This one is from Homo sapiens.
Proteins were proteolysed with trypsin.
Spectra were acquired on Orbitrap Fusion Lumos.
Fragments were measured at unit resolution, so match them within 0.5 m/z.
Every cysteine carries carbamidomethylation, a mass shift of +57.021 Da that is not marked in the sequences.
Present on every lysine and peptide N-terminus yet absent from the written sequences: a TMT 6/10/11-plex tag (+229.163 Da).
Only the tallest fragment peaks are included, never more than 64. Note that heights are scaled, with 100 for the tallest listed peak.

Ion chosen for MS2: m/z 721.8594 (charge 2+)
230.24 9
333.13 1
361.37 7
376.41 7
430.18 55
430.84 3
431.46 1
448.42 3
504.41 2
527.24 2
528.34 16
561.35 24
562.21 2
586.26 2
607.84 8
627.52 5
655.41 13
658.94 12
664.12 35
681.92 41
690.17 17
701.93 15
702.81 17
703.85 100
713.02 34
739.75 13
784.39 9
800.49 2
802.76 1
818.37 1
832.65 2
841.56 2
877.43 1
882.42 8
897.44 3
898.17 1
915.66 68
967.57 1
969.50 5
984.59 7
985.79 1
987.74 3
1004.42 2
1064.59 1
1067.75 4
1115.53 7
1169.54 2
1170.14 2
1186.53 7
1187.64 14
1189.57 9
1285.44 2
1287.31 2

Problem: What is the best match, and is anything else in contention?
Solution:
  MS(ph)PQEGQK: 0.99

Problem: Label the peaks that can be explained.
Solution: y1 376.41, y2 504.41, y3 561.35, y6 915.66, b1 361.37, b2 528.34, b5 882.42, b7 1067.75, y7-H3PO4 984.59, y7-H2O 1064.59, b2-H3PO4 430.18, b4-H3PO4 655.41, b5-H3PO4 784.39, b6-H3PO4 841.56, b7-H3PO4 969.50, precursor-H2O++ 713.02, y3 isotope 562.21

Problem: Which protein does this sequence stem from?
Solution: E3 ubiquitin-protein ligase TRIM22 (TRIM22, Q8IYM9), residues 86 to 93.

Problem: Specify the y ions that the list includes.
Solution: y1, y2, y3 and y6.

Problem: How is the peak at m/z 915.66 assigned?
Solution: m/z 915.66 is assigned as y6, that is, the last 6 residues (PQEGQK), charge 1+.